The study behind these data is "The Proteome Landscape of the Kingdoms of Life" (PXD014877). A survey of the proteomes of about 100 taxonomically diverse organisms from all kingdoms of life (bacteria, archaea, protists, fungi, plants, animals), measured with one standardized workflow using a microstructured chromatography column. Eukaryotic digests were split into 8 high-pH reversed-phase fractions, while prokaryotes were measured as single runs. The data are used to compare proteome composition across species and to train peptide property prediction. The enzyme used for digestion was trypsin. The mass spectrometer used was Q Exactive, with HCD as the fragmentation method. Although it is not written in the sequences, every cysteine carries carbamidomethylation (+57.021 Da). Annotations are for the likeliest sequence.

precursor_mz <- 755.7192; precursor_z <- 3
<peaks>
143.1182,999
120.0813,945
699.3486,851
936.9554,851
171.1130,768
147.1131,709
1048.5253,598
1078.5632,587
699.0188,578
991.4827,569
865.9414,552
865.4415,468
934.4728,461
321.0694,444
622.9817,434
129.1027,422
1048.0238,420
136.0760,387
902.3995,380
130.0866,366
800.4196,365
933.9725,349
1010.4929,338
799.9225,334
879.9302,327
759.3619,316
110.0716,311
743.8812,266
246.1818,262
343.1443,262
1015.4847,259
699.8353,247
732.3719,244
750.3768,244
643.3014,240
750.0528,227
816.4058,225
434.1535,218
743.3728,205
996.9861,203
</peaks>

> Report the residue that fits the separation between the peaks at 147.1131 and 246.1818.
Observed 99.0687, residue mass 99.0684, matched to valine (V).

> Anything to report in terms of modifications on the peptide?
None to report.

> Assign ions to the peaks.
147.11 (y1), 246.18 (y2), 743.37 (y12++), 799.92 (y13++), 865.44 (y14++), 933.97 (y15++), 991.48 (y16++), 1048.02 (y17++), 699.02 (y17+++), 171.11 (b2), 759.36 (b13++), 879.93 (b15++), 936.96 (b16++), 1010.49 (b17++), 129.10 (y1-H2O), 130.09 (y1-NH3), 699.35 (y11-NH3++), 143.12 (a2), 750.05 (p-NH3+++), 110.07 (imm. H), 120.08 (imm. F), 743.88 (y12++ 13C), 800.42 (y13++ 13C), 865.94 (y14++ 13C), 934.47 (y15++ 13C), 1048.53 (y17++ 13C)

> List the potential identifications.
AVLDHMLAHREEDIQNFVK (99%)